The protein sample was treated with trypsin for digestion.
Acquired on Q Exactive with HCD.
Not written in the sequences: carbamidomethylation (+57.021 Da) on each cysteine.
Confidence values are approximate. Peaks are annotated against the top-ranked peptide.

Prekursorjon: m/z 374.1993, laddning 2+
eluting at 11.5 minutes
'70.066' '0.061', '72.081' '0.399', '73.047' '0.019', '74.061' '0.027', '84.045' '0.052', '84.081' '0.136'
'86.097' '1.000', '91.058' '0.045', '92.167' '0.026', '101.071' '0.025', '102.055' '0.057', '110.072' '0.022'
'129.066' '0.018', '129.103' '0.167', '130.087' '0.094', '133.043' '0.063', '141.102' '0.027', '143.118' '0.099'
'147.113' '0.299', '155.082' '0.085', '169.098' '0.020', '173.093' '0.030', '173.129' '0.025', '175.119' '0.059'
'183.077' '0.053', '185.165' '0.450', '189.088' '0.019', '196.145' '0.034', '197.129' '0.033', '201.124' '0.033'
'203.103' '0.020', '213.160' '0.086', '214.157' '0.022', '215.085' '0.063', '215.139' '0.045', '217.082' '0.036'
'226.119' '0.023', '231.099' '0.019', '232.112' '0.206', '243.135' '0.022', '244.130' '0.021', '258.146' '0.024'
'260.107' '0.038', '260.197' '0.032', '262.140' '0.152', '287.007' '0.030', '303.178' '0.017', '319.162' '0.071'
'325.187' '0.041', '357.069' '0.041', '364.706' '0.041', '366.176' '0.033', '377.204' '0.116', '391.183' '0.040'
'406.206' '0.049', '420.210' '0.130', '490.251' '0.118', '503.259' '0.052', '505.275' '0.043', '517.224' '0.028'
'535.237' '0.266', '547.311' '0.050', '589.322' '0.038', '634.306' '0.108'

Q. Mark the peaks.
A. 72.081 [immonium V] | 74.061 [immonium T] | 84.081 [immonium K-NH3] | 86.097 [immonium L/I] | 129.103 [y1-H2O] | 130.087 [y1-NH3] | 147.113 [y1] | 185.165 [a2] | 189.088 [internal-DT-CO] | 213.160 [b2] | 217.082 [internal-DT] | 244.130 [y2-H2O] | 262.140 [y2] | 319.162 [y3] | 420.210 [y4] | 517.224 [y5-H2O] | 535.237 [y5] | 634.306 [y6]

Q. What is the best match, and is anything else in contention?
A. LVDTGDK
Conf.: secure
Also possible: none